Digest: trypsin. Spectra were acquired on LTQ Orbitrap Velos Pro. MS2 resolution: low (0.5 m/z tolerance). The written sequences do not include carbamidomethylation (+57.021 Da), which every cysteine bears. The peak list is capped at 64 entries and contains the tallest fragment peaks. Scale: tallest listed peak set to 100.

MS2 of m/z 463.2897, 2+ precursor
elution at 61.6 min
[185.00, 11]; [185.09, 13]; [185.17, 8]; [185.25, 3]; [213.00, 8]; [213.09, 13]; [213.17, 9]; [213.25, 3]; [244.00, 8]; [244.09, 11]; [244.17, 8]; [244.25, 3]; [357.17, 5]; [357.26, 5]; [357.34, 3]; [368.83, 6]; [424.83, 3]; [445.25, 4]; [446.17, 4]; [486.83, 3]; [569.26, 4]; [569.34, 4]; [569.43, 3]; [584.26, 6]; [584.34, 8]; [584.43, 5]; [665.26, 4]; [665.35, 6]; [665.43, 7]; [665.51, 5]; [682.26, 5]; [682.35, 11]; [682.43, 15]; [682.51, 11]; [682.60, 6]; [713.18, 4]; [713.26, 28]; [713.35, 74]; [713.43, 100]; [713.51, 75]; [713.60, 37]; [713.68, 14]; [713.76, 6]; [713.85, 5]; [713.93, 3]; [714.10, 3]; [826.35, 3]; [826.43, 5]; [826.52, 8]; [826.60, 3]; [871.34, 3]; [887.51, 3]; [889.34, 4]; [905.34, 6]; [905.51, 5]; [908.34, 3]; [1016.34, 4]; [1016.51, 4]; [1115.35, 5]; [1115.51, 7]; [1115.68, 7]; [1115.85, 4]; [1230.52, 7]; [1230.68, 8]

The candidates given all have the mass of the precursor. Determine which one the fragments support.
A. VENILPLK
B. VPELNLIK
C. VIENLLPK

Choice C (VIENLLPK).

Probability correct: 95%
Identified fragments: 185.09 = a2, 213.09 = b2, 244.09 = y2, 357.26 = y3, 569.34 = b5, 584.34 = y5, 665.43 = b6-NH3, 682.43 = b6, 713.43 = y6, 826.52 = y7